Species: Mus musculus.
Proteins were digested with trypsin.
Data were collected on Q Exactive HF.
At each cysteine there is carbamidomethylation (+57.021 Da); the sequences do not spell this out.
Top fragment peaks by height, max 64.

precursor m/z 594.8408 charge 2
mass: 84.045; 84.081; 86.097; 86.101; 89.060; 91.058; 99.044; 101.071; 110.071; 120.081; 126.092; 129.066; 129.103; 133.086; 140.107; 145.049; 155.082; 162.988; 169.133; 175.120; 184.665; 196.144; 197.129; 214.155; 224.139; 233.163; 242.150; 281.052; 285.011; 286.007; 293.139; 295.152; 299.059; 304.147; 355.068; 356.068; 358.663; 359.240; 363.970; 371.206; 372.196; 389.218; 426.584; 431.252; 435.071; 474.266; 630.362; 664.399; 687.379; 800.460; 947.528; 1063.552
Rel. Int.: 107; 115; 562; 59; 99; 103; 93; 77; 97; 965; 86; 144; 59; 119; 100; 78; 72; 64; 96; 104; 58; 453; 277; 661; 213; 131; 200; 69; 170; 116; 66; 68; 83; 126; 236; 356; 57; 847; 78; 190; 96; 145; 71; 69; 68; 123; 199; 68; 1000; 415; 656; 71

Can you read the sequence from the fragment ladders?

For precursor m/z 594.8408 and charge 2+: neutral mass 1187.667 Da.

y ladder (C-terminus first), start = water + proton (19.018):
y1 175.120: +156.102 = R
y ion 359.240: +184.120 = a gap that may be A + L/I (this step gives no order)
y ion 474.266: +115.026 = D
y ion 630.362: +156.096 = a gap that may be R, or G + V (this step gives no order)
y ion 687.379: +57.017 = G
y ion 800.460: +113.081 = L/I
y ion 947.528: +147.068 = F
MH+ exceeds the last y ion by 241.15, corresponding to a gap that may be L/I + Q (this step gives no order)

Series: b; read from: N-terminus; start: a proton (1.007):
b2 242.150: +241.143 = a gap that may be L/I + Q (this step gives no order)
b3 389.218: +147.068 = F

Result: [241.143 Da]FLG[156.096 Da]D[184.120 Da]R, incomplete where a mass is shown. Read L as L or I.

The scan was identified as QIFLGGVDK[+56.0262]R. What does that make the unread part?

Gap 241.143 -> QI (241.143)
Gap 156.096 -> GV (156.090)
Gap 184.120 -> K[+56.0262] (184.121)
Calculated mass 1187.666 Da; observed 1187.667 Da.

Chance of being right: 90%
Matched peaks:
84.045	immonium Q-NH3
86.097	immonium L/I
101.071	a1
120.081	immonium F
175.120	y1
214.155	a2
224.139	b2-H2O
242.150	b2
359.240	y2
371.206	b3-H2O
372.196	b3-NH3
389.218	b3
474.266	y3
630.362	y5
687.379	y6
800.460	y7
947.528	y8